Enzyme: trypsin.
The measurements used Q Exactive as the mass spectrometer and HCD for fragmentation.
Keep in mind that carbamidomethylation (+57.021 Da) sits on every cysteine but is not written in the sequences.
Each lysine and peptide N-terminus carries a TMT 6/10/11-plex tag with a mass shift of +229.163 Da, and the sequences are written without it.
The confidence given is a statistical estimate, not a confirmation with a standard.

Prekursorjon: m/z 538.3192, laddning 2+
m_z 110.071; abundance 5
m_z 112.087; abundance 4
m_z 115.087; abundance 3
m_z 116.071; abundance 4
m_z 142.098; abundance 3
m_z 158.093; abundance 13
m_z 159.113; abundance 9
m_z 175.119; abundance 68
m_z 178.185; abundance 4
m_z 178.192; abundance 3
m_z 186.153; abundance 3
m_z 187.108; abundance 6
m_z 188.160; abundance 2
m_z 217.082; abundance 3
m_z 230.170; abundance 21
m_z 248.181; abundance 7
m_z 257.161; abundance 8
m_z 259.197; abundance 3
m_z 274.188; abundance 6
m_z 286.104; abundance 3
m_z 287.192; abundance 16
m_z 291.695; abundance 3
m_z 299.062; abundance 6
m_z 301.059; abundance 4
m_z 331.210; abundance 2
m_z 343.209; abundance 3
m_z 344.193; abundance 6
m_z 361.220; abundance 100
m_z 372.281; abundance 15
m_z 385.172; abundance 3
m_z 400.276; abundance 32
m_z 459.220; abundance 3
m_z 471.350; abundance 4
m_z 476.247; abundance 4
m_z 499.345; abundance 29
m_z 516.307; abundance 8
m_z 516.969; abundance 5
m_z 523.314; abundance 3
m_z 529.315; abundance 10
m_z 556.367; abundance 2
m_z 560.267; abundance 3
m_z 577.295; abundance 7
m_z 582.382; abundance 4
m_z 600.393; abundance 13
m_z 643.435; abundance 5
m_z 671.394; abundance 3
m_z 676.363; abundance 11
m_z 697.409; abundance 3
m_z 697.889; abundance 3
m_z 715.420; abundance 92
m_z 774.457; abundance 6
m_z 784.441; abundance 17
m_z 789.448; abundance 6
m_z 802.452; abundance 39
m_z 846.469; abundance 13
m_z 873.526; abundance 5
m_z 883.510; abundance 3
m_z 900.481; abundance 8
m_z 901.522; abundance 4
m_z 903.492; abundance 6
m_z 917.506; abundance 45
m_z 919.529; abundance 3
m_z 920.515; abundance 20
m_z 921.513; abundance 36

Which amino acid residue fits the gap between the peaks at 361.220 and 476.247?
Spacing 115.027 -> aspartate (D), residue mass 115.027.

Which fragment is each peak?
y1 (175.119), y2 (274.188), y3 (361.220), y4 (476.247), y5 (577.295), y6 (676.363), y7 (789.448), b1 (287.192), b2 (400.276), b3 (499.345), b4 (600.393), b5 (715.420), b6 (802.452), b7 (901.522), y1-NH3 (158.093), y2-NH3 (257.161), y3-H2O (343.209), y3-NH3 (344.193), y4-NH3 (459.220), y5-NH3 (560.267), b4-H2O (582.382), b5-H2O (697.409), b6-H2O (784.441), b7-H2O (883.510), a1 (259.197), a2 (372.281), a3 (471.350), a6 (774.457), a7 (873.526), p-H2O++ (529.315), internal-SV-CO (159.113), internal-SV (187.108), internal-TD (217.082), immonium R-NH3 (112.087), intact tag (230.170)

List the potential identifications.
GIVTDSVR
Estimated confidence: 99%

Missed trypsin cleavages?
Missed sites: 0.

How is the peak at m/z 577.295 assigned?
The m/z 577.295 peak is y5, meaning the last 5 residues (TDSVR), charge 1+.

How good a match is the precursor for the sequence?
Against the calculated m/z of 538.3191, the error is +0.2 ppm.

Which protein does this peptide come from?
Nidogen-1 (NID1, P14543), residues 1068 to 1075.